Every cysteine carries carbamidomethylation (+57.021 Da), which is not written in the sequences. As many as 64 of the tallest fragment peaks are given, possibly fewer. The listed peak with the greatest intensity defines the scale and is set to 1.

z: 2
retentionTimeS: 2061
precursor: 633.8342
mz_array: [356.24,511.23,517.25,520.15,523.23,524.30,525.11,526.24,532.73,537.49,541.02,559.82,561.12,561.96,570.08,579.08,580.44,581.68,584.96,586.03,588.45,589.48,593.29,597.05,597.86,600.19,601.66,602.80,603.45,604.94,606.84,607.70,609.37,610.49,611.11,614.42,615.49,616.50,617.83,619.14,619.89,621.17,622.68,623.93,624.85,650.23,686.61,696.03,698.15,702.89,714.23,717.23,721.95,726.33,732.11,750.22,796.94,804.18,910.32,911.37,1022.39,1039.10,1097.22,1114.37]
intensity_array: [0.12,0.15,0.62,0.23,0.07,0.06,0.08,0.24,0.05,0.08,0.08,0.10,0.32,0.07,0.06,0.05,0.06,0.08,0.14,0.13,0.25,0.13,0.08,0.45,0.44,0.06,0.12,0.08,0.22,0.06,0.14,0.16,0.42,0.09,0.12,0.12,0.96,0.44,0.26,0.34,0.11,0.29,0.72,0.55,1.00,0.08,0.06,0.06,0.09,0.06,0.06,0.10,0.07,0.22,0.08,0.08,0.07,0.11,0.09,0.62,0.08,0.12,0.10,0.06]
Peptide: NLQGQTVCNVK[Label:13C(6)]
Assignment confidence: 0.99
PTMs: a heavy SILAC label on K11 | Elemental formula: C45[13C]6H89N17O18S | Mass error: +3.5 ppm | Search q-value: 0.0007 | Protein match: MKIAA0225 protein (Nup205, Q6ZQG1) | Organism: Mus musculus | Order taken from the database: N1-L2, G4-Q5, T6-V7, C8-V10
Peak annotations: precursor-H2O++ at 624.85, y8+ at 911.37, y4+ at 526.24, y9++ at 520.15, y6+ at 726.33, b3+ at 356.24, y9-NH3+ at 1022.39, b5+ at 541.02, b5-H2O+ at 523.23, b10+ at 1114.37

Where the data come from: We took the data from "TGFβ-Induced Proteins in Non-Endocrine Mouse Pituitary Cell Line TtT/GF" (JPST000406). The sample comes from Mus musculus. Recorded for this sample: strain: TtT/GF; material: cultured cells; silac mix: vehicle (light) and SB431542 TGFβ receptor I inhibitor (heavy); fraction: fraction 19. Proteolytic enzyme: trypsin. The data come from LTQ Orbitrap. The fragment scans are low resolution (about ±0.5 m/z).